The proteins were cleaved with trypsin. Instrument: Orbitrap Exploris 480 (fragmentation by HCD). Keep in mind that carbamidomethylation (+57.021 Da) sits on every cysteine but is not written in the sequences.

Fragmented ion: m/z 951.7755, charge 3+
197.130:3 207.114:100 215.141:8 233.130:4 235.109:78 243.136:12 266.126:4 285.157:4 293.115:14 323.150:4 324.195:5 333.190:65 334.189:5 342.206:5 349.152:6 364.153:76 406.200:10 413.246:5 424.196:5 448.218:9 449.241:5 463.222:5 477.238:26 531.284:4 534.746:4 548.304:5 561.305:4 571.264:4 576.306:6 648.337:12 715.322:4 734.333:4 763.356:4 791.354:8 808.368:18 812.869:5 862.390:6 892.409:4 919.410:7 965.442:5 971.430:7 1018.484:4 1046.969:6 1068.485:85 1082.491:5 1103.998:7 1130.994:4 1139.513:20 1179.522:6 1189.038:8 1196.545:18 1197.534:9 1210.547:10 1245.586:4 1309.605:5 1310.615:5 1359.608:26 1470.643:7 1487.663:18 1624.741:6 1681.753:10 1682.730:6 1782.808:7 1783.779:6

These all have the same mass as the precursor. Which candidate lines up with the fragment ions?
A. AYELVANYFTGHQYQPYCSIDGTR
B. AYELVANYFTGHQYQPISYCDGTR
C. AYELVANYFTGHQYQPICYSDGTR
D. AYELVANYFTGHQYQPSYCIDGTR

Choice A, AYELVANYFTGHQYQPYCSIDGTR.

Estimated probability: 99%
Peak annotations: 333.190 y3, 448.218 y4, 561.305 y5, 648.337 y6, 808.368 y7, 971.430 y8, 1068.485 y9, 534.746 y9²⁺, 1196.545 y10, 1359.608 y11, 1487.663 y12, 1624.741 y13, 812.869 y13²⁺, 1681.753 y14, 1782.808 y15, 965.442 y16²⁺, 1046.969 y17²⁺, 1103.998 y18²⁺, 1139.513 y19²⁺, 1189.038 y20²⁺, 1245.586 y21²⁺, 235.109 b2, 364.153 b3, 477.238 b4, 576.306 b5, 1179.522 y10-NH3, 1470.643 y12-NH3, 1130.994 y19-NH3²⁺, 207.114 a2, 449.241 a4, 215.141 int. EL-CO, 243.136 int. EL, 266.126 int. HQ, 285.157 int. VAN, 293.115 int. YE, 323.150 int. GHQ, 324.195 int. ELV-H2O, 342.206 int. ELV, 349.152 int. ANY, 406.200 int. YEL, 413.246 int. ELVA, 424.196 int. TGHQ